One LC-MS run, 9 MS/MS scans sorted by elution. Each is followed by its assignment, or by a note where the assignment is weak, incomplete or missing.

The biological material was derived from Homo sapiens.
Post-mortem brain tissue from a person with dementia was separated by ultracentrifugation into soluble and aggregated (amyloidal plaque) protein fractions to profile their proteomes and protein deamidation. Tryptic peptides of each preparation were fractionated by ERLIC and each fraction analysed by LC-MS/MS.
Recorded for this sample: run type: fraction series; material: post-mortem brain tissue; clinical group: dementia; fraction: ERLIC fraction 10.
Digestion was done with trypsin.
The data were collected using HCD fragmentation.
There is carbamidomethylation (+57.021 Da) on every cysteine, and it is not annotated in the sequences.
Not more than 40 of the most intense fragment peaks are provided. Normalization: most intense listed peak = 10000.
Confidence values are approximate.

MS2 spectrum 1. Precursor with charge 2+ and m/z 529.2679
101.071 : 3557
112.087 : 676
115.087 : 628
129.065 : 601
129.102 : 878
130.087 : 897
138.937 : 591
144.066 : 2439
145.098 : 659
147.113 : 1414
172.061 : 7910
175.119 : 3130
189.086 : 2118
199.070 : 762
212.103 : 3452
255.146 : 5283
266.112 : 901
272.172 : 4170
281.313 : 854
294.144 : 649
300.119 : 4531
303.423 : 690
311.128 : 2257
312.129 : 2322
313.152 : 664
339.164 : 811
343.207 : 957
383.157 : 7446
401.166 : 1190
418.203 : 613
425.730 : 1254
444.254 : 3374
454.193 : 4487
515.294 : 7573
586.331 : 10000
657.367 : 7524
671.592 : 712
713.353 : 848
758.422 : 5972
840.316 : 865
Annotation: y1 +R at 175.119, y2 +P at 272.172, y3 +A at 343.207, y4 +T at 444.254, y5 +A at 515.294, y6 +A at 586.331, y7 +A at 657.367, y8 +T at 758.422, y2-NH3 at 255.146, Imm-Q at 101.071, Imm-R-NH3 at 112.087
Plausible peptides:
1. (carb)-GAQTAAATAPR (prob. 90%)
Elemental formula: C42H72N16O16
Calculated mass: 1056.5312 Da
Cleavages seen: 8 of 10

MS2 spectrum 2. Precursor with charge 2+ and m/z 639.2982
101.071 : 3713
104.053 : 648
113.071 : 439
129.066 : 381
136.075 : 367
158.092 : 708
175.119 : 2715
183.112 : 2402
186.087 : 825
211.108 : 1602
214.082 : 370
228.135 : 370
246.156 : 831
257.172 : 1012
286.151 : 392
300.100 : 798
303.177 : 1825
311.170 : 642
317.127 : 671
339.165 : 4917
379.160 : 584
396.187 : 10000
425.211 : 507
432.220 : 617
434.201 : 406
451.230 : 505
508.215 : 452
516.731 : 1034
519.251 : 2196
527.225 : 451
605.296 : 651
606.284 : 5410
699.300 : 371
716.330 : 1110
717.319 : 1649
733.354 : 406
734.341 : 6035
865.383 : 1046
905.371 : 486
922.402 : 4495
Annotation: y1 +R at 175.119, y2 +Q at 303.177, y3 +Q(deam) at 432.220, y4 +S at 519.251, y5 +S at 606.284, y6 +Q at 734.341, y7 +M at 865.383, y8 +G at 922.402, b2 +QV at 228.135, y1-NH3 at 158.092, y2-NH3 at 286.151, y6-H2O at 716.330, y6-NH3 at 717.319, y8-NH3 at 905.371, y9-H2O²⁺ at 516.731, b2-NH3 at 211.108, b3-NH3 at 339.165, b4-NH3 at 396.187, b5-NH3 at 527.225, a1 at 101.071, internal QG at 186.087, internal QGM at 317.127, Imm-M at 104.053
Plausible peptides:
1. QVQGMQSSQ(deam)QR (prob. 98%)
Elemental formula: C49H84N18O20S
Calculated mass: 1276.5830 Da
Cleavages seen: 9 of 10

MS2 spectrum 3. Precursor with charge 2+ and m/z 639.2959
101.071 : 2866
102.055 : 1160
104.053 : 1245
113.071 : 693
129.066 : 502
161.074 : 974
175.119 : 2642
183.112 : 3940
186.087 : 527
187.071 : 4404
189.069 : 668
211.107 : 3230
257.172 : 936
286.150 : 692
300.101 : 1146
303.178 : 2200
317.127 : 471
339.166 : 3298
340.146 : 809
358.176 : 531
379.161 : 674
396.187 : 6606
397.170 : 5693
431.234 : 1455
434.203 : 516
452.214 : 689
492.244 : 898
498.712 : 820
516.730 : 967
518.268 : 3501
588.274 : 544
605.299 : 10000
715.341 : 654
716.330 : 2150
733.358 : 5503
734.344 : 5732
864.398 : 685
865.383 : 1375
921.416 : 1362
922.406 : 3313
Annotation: y1 +R at 175.119, y2 +Q at 303.178, y3 +Q at 431.234, y4 +S at 518.268, y5 +S at 605.299, y6 +Q at 733.358, y7 +M at 864.398, y8 +G at 921.416, y2-NH3 at 286.150, y5-NH3 at 588.274, y6-H2O at 715.341, y6-NH3 at 716.330, y6-H2O²⁺ at 358.176, y9-NH3²⁺ at 516.730, b2-H2O at 211.107, b3-H2O at 339.166, b3-NH3 at 340.146, b4-H2O at 396.187, b4-NH3 at 397.170, a1 at 102.055, internal GM-CO at 161.074, internal QG at 186.087, internal GM at 189.069, internal QGM at 317.127, Imm-Q at 101.071, Imm-M at 104.053
Plausible peptides:
1. Q(deam)VQGMQSSQQR (prob. 65%)
2. QVQ(deam)GMQSSQQR (prob. 30%)
Too few site-determining ions to place the modification firmly.

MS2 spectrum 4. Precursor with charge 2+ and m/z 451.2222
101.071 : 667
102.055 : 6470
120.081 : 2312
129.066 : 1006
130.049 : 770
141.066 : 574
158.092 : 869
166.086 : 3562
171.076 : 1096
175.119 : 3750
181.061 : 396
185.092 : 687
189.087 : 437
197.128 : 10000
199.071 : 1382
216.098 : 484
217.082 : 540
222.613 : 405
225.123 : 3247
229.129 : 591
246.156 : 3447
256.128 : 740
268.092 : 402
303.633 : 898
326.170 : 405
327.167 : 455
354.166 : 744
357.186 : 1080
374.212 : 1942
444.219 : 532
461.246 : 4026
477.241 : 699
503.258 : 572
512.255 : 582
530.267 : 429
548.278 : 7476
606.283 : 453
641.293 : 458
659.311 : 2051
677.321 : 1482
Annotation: y1 +R at 175.119, y2 +A at 246.156, y3 +Q at 374.212, y4 +S at 461.246, y5 +S at 548.278, y6 +E at 677.321, b2 +(pyro)-QL at 225.123, b3 +E at 354.166, y1-NH3 at 158.092, y2-NH3 at 229.129, y3-NH3 at 357.186, y4-NH3 at 444.219, y4-NH3²⁺ at 222.613, y5-H2O at 530.267, y6-H2O at 659.311, a2 at 197.128, a3 at 326.170, internal ES-CO at 189.087, internal ES-H2O at 199.071, internal SQ at 216.098, internal ES at 217.082, Imm-Q at 101.071, Imm-E at 102.055
Plausible peptides:
1. (pyro)-QLESSQAR (prob. 99%)
Elemental formula: C36H60N12O15
Calculated mass: 900.4301 Da
Cleavages seen: 6 of 7

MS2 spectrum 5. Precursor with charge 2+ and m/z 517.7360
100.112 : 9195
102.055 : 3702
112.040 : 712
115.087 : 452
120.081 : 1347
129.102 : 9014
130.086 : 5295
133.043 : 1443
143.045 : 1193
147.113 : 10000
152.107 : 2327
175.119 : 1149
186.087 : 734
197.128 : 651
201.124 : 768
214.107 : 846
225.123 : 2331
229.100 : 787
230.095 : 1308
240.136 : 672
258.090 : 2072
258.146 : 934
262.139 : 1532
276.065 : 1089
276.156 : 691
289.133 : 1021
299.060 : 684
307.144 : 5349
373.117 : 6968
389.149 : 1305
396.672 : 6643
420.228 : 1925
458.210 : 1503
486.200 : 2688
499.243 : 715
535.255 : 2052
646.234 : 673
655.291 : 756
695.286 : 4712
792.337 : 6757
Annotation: y1 +K at 147.113, y2 +C at 307.144, y3 +I at 420.228, y4 +D at 535.255, y5 +C at 695.286, y6 +P at 792.337, y6²⁺ at 396.672, y1-H2O at 129.102, y1-NH3 at 130.086, y2-H2O at 289.133, b2-H2O at 225.123, a1 at 102.055, internal PC-CO at 230.095, internal PC at 258.090, internal CD at 276.065, internal PCD at 373.117, internal CDI at 389.149, internal LPCD at 486.200, internal PCDIC at 646.234, Imm-C(cam) at 133.043
Plausible peptides:
1. (ac)-SLPCDICK (prob. 99%)
Elemental formula: C42H71N11O15S2
Calculated mass: 1033.4573 Da
Cleavages seen: 6 of 7

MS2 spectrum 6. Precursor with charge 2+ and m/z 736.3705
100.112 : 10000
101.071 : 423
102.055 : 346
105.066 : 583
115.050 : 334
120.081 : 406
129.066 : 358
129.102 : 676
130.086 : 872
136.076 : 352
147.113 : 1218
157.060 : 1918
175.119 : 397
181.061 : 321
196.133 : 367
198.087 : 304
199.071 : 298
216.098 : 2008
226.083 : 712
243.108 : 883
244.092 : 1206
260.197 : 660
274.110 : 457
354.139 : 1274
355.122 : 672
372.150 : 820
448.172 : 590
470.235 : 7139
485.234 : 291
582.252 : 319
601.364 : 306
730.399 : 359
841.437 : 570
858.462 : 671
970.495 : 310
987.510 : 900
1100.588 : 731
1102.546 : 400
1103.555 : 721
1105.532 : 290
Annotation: y1 +K at 147.113, y2 +L at 260.197, y5 +NNL at 601.364, y6 +E at 730.399, y7 +Q at 858.462, y8 +E at 987.510, y9 +L at 1100.588, b1 +(ac)-N at 157.060, b2 +S at 244.092, b3 +Q at 372.150, b4 +L at 485.234, y1-H2O at 129.102, y1-NH3 at 130.086, y7-NH3 at 841.437, b2-H2O at 226.083, b3-H2O at 354.139, b3-NH3 at 355.122, a1 at 129.066, a2 at 216.098, Imm-Q at 101.071, Imm-E at 102.055
Plausible peptides:
1. (ac)-NSQLEQENNLLK (prob. 99%)
Elemental formula: C61H102N18O24
Calculated mass: 1470.7314 Da
Cleavages seen: 9 of 11

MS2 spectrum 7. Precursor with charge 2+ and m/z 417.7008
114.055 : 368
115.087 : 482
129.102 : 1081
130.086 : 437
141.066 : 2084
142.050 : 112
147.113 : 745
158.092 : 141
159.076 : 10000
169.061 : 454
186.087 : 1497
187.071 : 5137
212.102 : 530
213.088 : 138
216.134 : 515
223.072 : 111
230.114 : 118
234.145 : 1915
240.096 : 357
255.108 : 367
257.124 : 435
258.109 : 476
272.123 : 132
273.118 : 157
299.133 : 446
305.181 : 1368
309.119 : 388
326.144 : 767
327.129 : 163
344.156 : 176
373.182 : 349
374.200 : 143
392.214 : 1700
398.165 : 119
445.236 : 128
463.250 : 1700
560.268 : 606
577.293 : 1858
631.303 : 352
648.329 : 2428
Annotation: y1 +K at 147.113, y2 +S at 234.145, y3 +A at 305.181, y4 +S at 392.214, y5 +A at 463.250, y6 +N at 577.293, y7 +A at 648.329, b2 +N(deam)A at 187.071, b3 +A at 258.109, y1-H2O at 129.102, y1-NH3 at 130.086, y2-H2O at 216.134, y4-H2O at 374.200, y5-H2O at 445.236, y6-NH3 at 560.268, y7-NH3 at 631.303, b2-H2O at 169.061, b3-H2O at 240.096, a2 at 159.076, a3 at 230.114, internal AN-CO at 158.092, internal AN at 186.087, internal NAS-H2O at 255.108, internal AAN at 257.124, internal NAS at 273.118, internal ANAS at 344.156
Plausible peptides:
1. N(deam)AANASASK (prob. 99%)
Elemental formula: C32H55N11O15
Calculated mass: 833.3879 Da
Cleavages seen: 7 of 8

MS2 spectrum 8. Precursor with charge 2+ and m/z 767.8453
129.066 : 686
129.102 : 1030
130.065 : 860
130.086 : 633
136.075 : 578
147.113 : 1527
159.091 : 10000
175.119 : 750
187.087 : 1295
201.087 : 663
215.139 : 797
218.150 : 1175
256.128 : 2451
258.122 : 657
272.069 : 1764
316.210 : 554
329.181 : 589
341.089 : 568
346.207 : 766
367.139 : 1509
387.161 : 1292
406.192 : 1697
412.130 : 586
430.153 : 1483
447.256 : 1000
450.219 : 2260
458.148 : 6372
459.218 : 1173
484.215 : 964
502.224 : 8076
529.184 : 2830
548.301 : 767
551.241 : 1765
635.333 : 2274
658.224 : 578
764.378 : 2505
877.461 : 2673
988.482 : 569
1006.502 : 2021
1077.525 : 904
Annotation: y1 +K at 147.113, y2 +A at 218.150, y3 +Q at 346.207, y4 +T at 447.256, y5 +T at 548.301, y6 +S at 635.333, y7 +E at 764.378, y8 +L at 877.461, y9 +E at 1006.502, b2 +(pyro)-QC at 272.069, b3 +W at 458.148, b4 +A at 529.184, b5 +E at 658.224, y1-H2O at 129.102, y1-NH3 at 130.086, y3-NH3 at 329.181, y9-H2O at 988.482, a3 at 430.153, internal AE at 201.087, internal WA at 258.122, Imm-W at 159.091
Plausible peptides:
1. (pyro)-QCWAELESTTQAK (prob. 99%)
Elemental formula: C65H99N17O24S
Calculated mass: 1533.6770 Da
Cleavages seen: 11 of 12

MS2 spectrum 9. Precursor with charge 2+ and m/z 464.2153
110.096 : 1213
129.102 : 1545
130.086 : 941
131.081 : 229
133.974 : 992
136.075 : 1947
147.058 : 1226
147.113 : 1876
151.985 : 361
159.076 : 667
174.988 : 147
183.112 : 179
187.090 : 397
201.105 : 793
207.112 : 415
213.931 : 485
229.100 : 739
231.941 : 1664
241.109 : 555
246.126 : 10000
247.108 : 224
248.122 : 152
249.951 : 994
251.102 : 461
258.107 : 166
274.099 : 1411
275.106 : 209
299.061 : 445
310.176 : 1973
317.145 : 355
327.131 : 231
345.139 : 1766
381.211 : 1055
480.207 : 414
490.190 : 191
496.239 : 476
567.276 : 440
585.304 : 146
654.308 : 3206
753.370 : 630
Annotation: y1 +K at 147.113, y2 +Y at 310.176, y3 +A at 381.211, y4 +D at 496.239, y5 +A at 567.276, y6 +S at 654.308, y7 +V at 753.370, y1-H2O at 129.102, y1-NH3 at 130.086, a1 at 147.058, a2 at 246.126, internal SA-CO at 131.081, internal SA at 159.076, internal ADA at 258.107, internal SADA at 345.139, Imm-Y at 136.075
Plausible peptides:
1. (carb)-MVSADAYK (prob. 99%)
Elemental formula: C39H62N10O14S
Calculated mass: 926.4168 Da
Cleavages seen: 7 of 7